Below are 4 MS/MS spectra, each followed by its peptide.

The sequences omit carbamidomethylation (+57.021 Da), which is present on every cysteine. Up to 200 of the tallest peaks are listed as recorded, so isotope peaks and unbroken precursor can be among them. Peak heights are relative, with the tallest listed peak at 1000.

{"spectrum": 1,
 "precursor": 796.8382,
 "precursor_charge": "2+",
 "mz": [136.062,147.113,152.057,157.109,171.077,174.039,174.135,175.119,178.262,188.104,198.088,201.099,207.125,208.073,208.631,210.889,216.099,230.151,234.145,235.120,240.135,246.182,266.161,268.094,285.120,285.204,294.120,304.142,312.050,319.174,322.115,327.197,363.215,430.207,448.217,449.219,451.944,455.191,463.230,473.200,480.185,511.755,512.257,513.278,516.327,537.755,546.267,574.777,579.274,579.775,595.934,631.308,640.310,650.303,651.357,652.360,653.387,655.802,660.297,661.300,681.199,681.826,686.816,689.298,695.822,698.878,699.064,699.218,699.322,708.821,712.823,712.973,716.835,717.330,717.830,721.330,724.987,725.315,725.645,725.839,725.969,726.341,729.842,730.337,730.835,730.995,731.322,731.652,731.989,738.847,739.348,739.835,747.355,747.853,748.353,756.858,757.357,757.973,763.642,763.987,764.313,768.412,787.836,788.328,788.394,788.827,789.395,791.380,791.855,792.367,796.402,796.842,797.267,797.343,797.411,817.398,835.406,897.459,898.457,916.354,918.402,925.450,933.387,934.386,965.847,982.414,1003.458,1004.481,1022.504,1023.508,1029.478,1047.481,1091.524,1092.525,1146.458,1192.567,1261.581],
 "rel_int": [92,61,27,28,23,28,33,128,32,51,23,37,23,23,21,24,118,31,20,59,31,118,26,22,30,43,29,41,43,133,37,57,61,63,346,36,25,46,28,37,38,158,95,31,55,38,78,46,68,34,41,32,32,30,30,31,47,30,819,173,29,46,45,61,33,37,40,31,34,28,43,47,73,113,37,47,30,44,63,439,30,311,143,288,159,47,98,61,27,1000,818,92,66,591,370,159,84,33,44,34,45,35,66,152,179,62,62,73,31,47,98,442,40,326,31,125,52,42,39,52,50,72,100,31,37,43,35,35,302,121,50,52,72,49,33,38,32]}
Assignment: NTSTS[Phospho]PHKPDEGSR
Match confidence: 0.98
Modified residues: phosphorylation on S5
Intensity explained: 45%
Matched peaks:
| m/z | ion |
|---|---|
| 175.12 | y1 |
| 319.17 | y3 |
| 448.22 | y4 |
| 660.30 | y6 |
| 788.39 | y7 |
| 925.45 | y8 |
| 463.23 | y8 2+ |
| 1022.50 | y9 |
| 511.76 | y9 2+ |
| 689.30 | y12 2+ |
| 216.10 | b2 |
| 933.39 | b8 |
| 157.11 | y1-H2O |
| 430.21 | y4-H2O |
| 1091.52 | y10-H3PO4 |
| 546.27 | y10-H3PO4 2+ |
| 1192.57 | y11-H3PO4 |
| 640.31 | y12-H3PO4 2+ |
| 198.09 | b2-H2O |
| 285.12 | b3-H2O |
| 473.20 | b5-H3PO4 |
| 835.41 | b8-H3PO4 |
| 916.35 | b8-NH3 |
| 1047.48 | b10-H3PO4 |
| 188.10 | a2 |
| 747.85 | parent-H3PO4 2+ |
| 787.84 | parent-H2O 2+ |
| 788.33 | parent-NH3 2+ |
| 796.84 | parent 2+ |
| 207.13 | internal PH-CO |
| 235.12 | internal PH |
| 266.16 | internal HK |
| 363.22 | internal PHK |
| 449.22 | y4 iso1 |
| 512.26 | y9 2+ iso1 |
| 661.30 | y6 iso1 |
| 748.35 | parent-H3PO4 2+ iso1 |
| 788.83 | parent-NH3 2+ iso1 |
| 789.40 | y7 iso1 |
| 797.34 | parent 2+ iso1 |
| 934.39 | b8 iso1 |
| 1023.51 | y9 iso1 |
| 1092.53 | y10-H3PO4 iso1 |

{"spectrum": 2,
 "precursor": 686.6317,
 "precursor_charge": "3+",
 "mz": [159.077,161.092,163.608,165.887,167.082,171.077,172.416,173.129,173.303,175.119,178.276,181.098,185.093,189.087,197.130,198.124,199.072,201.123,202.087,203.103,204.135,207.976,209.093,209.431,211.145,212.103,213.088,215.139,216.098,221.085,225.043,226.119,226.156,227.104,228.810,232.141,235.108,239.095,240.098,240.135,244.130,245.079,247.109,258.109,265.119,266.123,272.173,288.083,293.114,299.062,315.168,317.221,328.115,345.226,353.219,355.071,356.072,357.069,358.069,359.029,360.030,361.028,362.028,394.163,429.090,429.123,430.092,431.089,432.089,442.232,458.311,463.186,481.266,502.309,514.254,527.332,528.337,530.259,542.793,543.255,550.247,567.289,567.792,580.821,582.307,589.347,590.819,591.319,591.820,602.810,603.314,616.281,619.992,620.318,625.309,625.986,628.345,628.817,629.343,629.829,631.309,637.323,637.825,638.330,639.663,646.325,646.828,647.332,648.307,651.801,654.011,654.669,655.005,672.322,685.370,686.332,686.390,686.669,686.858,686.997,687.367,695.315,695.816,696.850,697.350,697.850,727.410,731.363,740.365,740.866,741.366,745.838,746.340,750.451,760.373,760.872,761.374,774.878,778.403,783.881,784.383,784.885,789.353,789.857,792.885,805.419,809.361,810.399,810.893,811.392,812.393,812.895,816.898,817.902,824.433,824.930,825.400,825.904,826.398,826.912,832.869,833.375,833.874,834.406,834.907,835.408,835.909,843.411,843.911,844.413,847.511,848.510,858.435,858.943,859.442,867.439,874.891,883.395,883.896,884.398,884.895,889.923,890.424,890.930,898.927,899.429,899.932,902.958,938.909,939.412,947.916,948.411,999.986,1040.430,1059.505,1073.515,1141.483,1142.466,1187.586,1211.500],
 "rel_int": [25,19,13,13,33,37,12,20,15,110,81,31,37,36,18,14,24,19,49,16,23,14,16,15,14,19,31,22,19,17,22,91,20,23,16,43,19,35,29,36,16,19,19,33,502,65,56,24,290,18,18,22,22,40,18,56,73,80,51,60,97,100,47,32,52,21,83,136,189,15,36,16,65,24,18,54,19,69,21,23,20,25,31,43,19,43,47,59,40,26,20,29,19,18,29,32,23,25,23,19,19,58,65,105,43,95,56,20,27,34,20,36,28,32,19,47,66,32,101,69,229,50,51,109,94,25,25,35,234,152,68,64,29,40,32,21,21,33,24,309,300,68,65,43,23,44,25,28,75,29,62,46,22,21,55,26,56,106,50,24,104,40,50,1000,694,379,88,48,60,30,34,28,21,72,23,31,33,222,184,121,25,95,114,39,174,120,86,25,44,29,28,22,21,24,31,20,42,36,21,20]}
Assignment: YETSSTSAGDRYDS[Phospho]LLGR
Match confidence: 0.99
Modified residues: phosphorylation on S14
Intensity explained: 56%
Matched peaks:
| m/z | ion |
|---|---|
| 175.12 | y1 |
| 232.14 | y2 |
| 345.23 | y3 |
| 458.31 | y4 |
| 625.31 | y5 |
| 1059.51 | y8 |
| 530.26 | y8 2+ |
| 616.28 | y10 2+ |
| 651.80 | y11 2+ |
| 695.32 | y12 2+ |
| 745.84 | y13 2+ |
| 789.35 | y14 2+ |
| 832.87 | y15 2+ |
| 883.40 | y16 2+ |
| 947.92 | y17 2+ |
| 293.11 | b2 |
| 394.16 | b3 |
| 527.33 | y5-H3PO4 |
| 805.42 | y7-H3PO4 |
| 481.27 | y8-H3PO4 2+ |
| 567.29 | y10-H3PO4 2+ |
| 602.81 | y11-H3PO4 2+ |
| 646.33 | y12-H3PO4 2+ |
| 696.85 | y13-H3PO4 2+ |
| 740.37 | y14-H3PO4 2+ |
| 783.88 | y15-H3PO4 2+ |
| 834.41 | y16-H3PO4 2+ |
| 898.93 | y17-H3PO4 2+ |
| 938.91 | y17-H2O 2+ |
| 463.19 | b4-H2O |
| 265.12 | a2 |
| 159.08 | internal SA |
| 161.09 | internal TS-CO |
| 171.08 | internal TS-H2O |
| 189.09 | internal TS |
| 216.10 | internal SAG |
| 266.12 | a2 iso1 |
| 528.34 | y5-H3PO4 iso1 |
| 567.79 | y10-H3PO4 2+ iso1 |
| 603.31 | y11-H3PO4 2+ iso1 |
| 646.83 | y12-H3PO4 2+ iso1 |
| 647.33 | y12-H3PO4 2+ iso2 |
| 695.82 | y12 2+ iso1 |
| 697.35 | y13-H3PO4 2+ iso1 |
| 697.85 | y13-H3PO4 2+ iso2 |
| 740.87 | y14-H3PO4 2+ iso1 |
| 741.37 | y14-H3PO4 2+ iso2 |
| 746.34 | y13 2+ iso1 |
| 784.38 | y15-H3PO4 2+ iso1 |
| 784.89 | y15-H3PO4 2+ iso2 |
| 789.86 | y14 2+ iso1 |
| 833.38 | y15 2+ iso1 |
| 833.87 | y15 2+ iso2 |
| 834.91 | y16-H3PO4 2+ iso1 |
| 835.41 | y16-H3PO4 2+ iso2 |
| 835.91 | y16-H3PO4 2+ iso3 |
| 883.90 | y16 2+ iso1 |
| 884.40 | y16 2+ iso2 |
| 884.90 | y16 2+ iso3 |
| 899.43 | y17-H3PO4 2+ iso1 |
| 899.93 | y17-H3PO4 2+ iso2 |
| 939.41 | y17-H2O 2+ iso1 |
| 948.41 | y17 2+ iso1 |

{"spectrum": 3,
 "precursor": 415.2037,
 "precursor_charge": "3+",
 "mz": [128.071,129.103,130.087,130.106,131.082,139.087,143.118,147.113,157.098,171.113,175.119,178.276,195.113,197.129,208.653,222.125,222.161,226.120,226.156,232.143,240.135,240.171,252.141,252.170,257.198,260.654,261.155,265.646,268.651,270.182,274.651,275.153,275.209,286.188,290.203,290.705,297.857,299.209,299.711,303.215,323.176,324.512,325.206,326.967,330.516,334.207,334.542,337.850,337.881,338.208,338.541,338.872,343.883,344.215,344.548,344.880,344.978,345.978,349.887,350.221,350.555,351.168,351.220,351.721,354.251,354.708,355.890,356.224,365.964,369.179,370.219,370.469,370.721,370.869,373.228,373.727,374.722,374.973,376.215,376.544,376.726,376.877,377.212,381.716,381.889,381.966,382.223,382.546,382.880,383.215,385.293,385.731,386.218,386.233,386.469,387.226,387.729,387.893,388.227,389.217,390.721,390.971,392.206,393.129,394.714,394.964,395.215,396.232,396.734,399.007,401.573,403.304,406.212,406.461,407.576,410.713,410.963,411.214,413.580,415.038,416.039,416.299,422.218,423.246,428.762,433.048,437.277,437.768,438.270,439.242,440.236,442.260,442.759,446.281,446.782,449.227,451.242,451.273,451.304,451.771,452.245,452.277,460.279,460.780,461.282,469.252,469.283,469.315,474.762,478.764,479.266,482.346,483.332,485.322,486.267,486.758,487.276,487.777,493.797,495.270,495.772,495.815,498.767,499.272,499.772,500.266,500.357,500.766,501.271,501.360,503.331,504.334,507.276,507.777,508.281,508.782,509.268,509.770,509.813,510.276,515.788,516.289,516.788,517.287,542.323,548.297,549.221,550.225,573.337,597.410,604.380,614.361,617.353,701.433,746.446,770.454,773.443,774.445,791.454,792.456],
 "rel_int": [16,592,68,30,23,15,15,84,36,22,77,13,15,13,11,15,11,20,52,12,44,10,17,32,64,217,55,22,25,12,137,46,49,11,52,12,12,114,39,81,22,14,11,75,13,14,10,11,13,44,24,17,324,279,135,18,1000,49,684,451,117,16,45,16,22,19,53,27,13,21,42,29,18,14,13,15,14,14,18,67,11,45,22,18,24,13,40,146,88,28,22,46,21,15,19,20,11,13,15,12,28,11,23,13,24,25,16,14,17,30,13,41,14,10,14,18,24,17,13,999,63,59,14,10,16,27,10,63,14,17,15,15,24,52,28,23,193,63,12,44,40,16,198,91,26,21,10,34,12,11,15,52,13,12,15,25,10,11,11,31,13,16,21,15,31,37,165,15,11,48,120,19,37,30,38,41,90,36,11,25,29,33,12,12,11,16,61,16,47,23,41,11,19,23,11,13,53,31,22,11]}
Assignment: GVS[Phospho]RS[Phospho]PPKKK
Match confidence: 0.99
Modified residues: phosphorylation on S3 and phosphorylation on S5
Intensity explained: 19%
Matched peaks:
| m/z | ion |
|---|---|
| 147.11 | y1 |
| 275.21 | y2 |
| 403.30 | y3 |
| 500.36 | y4 |
| 597.41 | y5 |
| 299.21 | y5 2+ |
| 157.10 | b2 |
| 130.09 | y1-NH3 |
| 257.20 | y2-H2O |
| 385.29 | y3-H2O |
| 482.35 | y4-H2O |
| 483.33 | y4-NH3 |
| 495.27 | y8-H3PO4 2+ |
| 139.09 | b2-H2O |
| 226.12 | b3-H3PO4 |
| 382.22 | b4-H3PO4 |
| 549.22 | b5-H3PO4 |
| 500.27 | b9-H3PO4 2+ |
| 129.10 | a2 |
| 382.55 | parent-H3PO4 3+ |
| 354.25 | internal PKK |
| 451.30 | internal PPKK |
| 130.11 | a2 iso1 |
| 299.71 | y5 2+ iso1 |
| 382.88 | parent-H3PO4 3+ iso1 |
| 383.22 | parent-H3PO4 3+ iso2 |
| 495.77 | y8-H3PO4 2+ iso1 |
| 500.77 | b9-H3PO4 2+ iso1 |
| 501.27 | b9-H3PO4 2+ iso2 |
| 501.36 | y4 iso1 |
| 550.23 | b5-H3PO4 iso1 |

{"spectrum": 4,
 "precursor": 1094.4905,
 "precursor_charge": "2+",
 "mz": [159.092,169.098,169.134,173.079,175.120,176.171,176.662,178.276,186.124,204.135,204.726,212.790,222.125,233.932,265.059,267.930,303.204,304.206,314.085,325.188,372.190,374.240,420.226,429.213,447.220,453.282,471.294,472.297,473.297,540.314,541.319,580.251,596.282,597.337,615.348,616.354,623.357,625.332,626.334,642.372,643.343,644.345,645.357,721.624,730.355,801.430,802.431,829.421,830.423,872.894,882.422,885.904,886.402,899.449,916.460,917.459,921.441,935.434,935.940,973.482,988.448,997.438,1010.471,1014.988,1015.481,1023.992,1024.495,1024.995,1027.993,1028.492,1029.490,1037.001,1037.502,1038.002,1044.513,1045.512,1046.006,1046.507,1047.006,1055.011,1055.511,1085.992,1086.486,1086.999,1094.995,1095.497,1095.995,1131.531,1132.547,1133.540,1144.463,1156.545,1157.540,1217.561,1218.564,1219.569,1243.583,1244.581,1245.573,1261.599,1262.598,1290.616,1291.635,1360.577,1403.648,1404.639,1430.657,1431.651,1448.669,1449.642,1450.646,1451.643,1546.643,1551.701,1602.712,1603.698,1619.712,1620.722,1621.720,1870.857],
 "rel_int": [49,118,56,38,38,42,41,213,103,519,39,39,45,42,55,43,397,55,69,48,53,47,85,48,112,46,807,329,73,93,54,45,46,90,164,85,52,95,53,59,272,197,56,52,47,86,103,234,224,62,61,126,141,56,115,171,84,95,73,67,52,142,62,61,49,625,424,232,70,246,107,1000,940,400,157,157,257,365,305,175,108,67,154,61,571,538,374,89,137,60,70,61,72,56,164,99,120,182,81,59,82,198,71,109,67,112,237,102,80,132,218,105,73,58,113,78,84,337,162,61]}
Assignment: KSSSGPVWSGASSACTS[Phospho]PAVGK
Match confidence: 0.98
Modified residues: phosphorylation on S17
Intensity explained: 37%
Matched peaks:
| m/z | ion |
|---|---|
| 204.14 | y2 |
| 303.20 | y3 |
| 374.24 | y4 |
| 471.29 | y5 |
| 1144.46 | y11 |
| 447.22 | b5 |
| 643.34 | b7 |
| 829.42 | b8 |
| 916.46 | b9 |
| 973.48 | b10 |
| 1044.51 | b11 |
| 1131.53 | b12 |
| 1218.56 | b13 |
| 1449.64 | b15 |
| 186.12 | y2-H2O |
| 540.31 | y6-H3PO4 |
| 1046.51 | y11-H3PO4 |
| 1261.60 | y14-H3PO4 |
| 372.19 | b4-H2O |
| 429.21 | b5-H2O |
| 625.33 | b7-H2O |
| 1619.71 | b17-H3PO4 |
| 615.35 | a7 |
| 801.43 | a8 |
| 1045.51 | parent-H3PO4 2+ |
| 1085.99 | parent-NH3 2+ |
| 325.19 | internal PAVG |
| 159.09 | Imm-W |
| 304.21 | y3 iso1 |
| 472.30 | y5 iso1 |
| 473.30 | y5 iso2 |
| 541.32 | y6-H3PO4 iso1 |
| 616.35 | a7 iso1 |
| 626.33 | b7-H2O iso1 |
| 644.35 | b7 iso1 |
| 645.36 | b7 iso2 |
| 830.42 | b8 iso1 |
| 1046.01 | parent-H3PO4 2+ iso1 |
| 1086.49 | parent-NH3 2+ iso1 |
| 1087.00 | parent-NH3 2+ iso2 |
| 1219.57 | b13 iso1 |
| 1262.60 | y14-H3PO4 iso1 |
| 1450.65 | b15 iso1 |
| 1451.64 | b15 iso2 |

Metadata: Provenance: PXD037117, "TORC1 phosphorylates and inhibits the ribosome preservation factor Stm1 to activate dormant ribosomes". The study covers Saccharomyces cerevisiae and Homo sapiens. Instrument: Orbitrap Fusion Lumos.